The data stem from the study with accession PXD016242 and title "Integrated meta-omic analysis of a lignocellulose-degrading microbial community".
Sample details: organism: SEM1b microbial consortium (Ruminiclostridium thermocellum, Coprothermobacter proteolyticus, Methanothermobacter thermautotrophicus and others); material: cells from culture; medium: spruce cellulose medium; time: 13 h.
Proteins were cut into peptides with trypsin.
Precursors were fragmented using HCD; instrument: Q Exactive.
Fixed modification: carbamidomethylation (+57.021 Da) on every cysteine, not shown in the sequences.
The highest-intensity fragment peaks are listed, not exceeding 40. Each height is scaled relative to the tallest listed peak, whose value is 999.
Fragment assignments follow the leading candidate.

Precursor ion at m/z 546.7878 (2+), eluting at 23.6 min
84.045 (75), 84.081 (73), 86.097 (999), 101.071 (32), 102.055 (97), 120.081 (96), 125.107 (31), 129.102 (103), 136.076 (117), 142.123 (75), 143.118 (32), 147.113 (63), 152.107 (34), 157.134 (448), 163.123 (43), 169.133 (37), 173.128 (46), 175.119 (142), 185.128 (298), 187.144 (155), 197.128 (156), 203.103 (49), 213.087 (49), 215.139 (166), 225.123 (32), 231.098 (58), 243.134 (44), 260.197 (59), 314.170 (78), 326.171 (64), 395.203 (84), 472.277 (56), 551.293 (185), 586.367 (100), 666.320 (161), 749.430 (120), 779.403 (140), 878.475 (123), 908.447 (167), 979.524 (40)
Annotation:
immonium E-H2O: 84.05
immonium L/I: 86.10
immonium E: 102.06
immonium Y: 136.08
a2: 157.13
y1: 175.12
b2: 185.13
int LE-CO: 215.14
int LE-H2O: 225.12
int LE: 243.13
b3: 314.17
y3: 395.20
y5: 551.29
y6: 666.32
y7: 779.40
y8: 908.45
Candidates: {"ALEIN(+0.98)GVGYR": "99%"}
PTMs: deamidation on N5; Molecular formula: C48H77N13O16; Calculated mass: 1091.5611 Da; Matched intensity: 66%; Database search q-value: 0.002; Measured neutral mass: 1091.561 Da; Residues whose order the peaks leave open: A1-L2, G6-V7, G8-Y9